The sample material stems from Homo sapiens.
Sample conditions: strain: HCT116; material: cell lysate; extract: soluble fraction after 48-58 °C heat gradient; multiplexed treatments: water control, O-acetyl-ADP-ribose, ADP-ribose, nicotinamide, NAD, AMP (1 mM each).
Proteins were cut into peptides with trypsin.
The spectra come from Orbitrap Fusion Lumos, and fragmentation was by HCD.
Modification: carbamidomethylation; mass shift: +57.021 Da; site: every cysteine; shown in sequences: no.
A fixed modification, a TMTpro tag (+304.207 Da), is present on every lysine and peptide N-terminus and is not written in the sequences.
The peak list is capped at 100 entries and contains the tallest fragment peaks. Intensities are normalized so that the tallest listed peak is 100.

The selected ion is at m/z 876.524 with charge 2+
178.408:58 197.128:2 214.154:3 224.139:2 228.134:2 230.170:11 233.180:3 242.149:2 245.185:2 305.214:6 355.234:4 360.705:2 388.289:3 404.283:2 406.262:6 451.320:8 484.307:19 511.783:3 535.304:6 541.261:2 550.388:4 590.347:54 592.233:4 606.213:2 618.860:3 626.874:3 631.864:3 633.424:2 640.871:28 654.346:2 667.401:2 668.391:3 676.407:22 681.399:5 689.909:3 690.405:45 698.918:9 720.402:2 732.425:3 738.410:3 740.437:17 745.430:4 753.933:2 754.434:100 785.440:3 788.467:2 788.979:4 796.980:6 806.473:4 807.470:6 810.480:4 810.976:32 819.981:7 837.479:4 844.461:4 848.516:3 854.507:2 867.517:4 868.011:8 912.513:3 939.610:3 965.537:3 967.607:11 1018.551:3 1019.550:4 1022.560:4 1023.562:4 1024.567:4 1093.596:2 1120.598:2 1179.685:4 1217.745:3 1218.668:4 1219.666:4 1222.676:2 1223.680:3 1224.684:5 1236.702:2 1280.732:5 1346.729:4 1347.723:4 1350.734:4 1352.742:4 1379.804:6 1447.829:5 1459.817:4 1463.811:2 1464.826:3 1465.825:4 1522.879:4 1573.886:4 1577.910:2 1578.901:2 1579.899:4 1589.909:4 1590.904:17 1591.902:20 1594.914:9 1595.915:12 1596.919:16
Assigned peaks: {"754.434": "b8(2+)", "590.347": "b5(2+)", "690.405": "b7(2+)", "810.976": "b9(2+)", "640.871": "b6(2+)", "967.607": "b3", "868.011": "precursor-NH3(2+)", "305.214": "whole tag", "535.304": "b2", "406.262": "b1", "1379.804": "b7", "681.399": "b7-H2O(2+)", "1280.732": "b6", "1179.685": "b5", "355.234": "y3-H2O", "867.517": "precursor-H2O(2+)", "745.430": "b8-H2O(2+)", "631.864": "b6-H2O(2+)", "785.440": "y7", "1217.745": "y8", "214.154": "internal QL-CO", "939.610": "a3", "228.134": "internal VQ", "242.149": "internal QL", "541.261": "internal PDTVQ", "245.185": "y2", "654.346": "internal PDTVQL"}
Best candidate: TEKPDTVQLL
Match confidence: 99%
Theoretical neutral mass: 1751.0326 Da
Intensity explained: 46%
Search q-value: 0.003
Taxon: Homo sapiens
Precursor neutral mass: 1751.033 Da
Cleavage: one end was not made by the enzyme